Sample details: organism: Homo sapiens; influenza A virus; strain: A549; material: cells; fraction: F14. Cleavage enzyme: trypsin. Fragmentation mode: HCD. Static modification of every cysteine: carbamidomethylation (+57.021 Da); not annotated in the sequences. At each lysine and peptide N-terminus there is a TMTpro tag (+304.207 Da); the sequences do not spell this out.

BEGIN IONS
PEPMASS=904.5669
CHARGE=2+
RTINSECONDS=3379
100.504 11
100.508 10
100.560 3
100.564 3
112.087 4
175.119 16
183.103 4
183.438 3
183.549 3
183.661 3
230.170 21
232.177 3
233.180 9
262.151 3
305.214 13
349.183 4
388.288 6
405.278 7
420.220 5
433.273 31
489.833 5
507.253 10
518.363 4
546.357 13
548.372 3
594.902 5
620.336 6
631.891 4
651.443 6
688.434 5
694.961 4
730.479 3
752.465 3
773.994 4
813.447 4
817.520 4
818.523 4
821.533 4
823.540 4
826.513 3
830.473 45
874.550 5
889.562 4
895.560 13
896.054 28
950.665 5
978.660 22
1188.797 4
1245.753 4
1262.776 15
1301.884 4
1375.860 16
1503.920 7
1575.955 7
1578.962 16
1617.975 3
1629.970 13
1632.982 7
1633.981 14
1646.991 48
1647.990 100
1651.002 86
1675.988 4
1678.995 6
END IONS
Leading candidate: QIKPLLSASSR (prob. 0.99)
Explained intensity: 42% | Bond coverage: 9 of 10 | Species: Homo sapiens | Observed mass: 1807.119 Da | Order taken from the database: P4-L5
Peak annotations:
| m/z | ion |
|---|---|
| 112.09 | Imm-R-NH3 |
| 175.12 | y1 |
| 262.15 | y2 |
| 305.21 | intact tag |
| 349.18 | y3 |
| 405.28 | a1 |
| 420.22 | y4 |
| 433.27 | b1 |
| 507.25 | y5 |
| 518.36 | a2 |
| 546.36 | b2 |
| 594.90 | b5(2+) |
| 620.34 | y6 |
| 631.89 | y9(2+) |
| 651.44 | b6(2+) |
| 688.43 | y10(2+) |
| 694.96 | b7(2+) |
| 730.48 | b8(2+) |
| 773.99 | b9(2+) |
| 813.45 | y8-NH3 |
| 830.47 | y8 |
| 895.56 | prec-H2O(2+) |
| 896.05 | prec-NH3(2+) |
| 950.67 | a3 |
| 978.66 | b3 |
| 1188.80 | b5 |
| 1245.75 | y9-NH3 |
| 1262.78 | y9 |
| 1301.88 | b6 |
| 1375.86 | y10 |